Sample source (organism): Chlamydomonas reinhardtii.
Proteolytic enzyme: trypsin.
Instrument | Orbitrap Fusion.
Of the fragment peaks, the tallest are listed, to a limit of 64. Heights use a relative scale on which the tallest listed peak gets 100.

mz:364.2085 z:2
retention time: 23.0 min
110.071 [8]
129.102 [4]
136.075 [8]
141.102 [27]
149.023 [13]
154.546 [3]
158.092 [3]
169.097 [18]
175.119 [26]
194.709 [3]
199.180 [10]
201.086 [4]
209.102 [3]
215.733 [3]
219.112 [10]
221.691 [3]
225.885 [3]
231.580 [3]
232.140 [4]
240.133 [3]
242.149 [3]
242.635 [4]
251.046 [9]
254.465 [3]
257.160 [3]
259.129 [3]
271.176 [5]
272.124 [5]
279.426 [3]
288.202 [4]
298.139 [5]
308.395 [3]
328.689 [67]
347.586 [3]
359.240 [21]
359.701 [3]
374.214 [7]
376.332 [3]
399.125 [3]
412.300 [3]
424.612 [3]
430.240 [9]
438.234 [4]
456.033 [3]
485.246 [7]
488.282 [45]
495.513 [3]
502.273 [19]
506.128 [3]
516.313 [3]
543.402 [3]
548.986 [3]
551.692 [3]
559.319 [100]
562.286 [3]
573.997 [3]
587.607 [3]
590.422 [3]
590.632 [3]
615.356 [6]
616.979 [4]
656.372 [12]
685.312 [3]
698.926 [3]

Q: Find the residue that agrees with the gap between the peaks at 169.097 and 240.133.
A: The gap comes to 71.036. The residue that fits is alanine (A), residue mass 71.037.

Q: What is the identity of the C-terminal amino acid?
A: Arginine, i.e. R.

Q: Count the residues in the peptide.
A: 7 residues long.

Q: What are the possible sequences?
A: APAEALR
How sure: 98%

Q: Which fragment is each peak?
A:
a2+ 141.102
y1-NH3+ 158.092
b2+ 169.097
y1+ 175.119
internal AE 201.086
b3+ 240.133
y2-NH3+ 271.176
internal AEA 272.124
y2+ 288.202
internal PAE 298.139
y6++ 328.689
y3+ 359.240
y4+ 488.282
y5+ 559.319
y6+ 656.372